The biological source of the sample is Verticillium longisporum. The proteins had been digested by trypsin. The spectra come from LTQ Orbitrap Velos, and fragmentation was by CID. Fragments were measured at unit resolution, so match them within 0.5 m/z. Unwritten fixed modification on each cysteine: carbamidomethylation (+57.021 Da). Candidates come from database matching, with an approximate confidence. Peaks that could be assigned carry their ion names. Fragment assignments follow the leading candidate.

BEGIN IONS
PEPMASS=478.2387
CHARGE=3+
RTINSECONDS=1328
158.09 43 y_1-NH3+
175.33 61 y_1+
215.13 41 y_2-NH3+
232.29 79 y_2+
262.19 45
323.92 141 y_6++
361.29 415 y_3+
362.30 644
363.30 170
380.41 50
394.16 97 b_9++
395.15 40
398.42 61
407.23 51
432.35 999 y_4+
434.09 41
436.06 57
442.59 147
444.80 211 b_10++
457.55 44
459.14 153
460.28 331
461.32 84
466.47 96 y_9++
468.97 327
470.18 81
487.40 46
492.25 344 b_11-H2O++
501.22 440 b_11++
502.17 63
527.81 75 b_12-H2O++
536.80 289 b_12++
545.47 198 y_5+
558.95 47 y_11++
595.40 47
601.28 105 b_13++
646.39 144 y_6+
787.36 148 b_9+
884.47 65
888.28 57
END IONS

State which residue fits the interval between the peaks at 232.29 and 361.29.
Here the gap is 129.00, a match for glutamate (E) with its residue mass of 129.04.

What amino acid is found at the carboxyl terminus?
Arginine, i.e. R.

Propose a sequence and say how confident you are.
- GGDSGKDAVTIAEGR (prob. 0.99)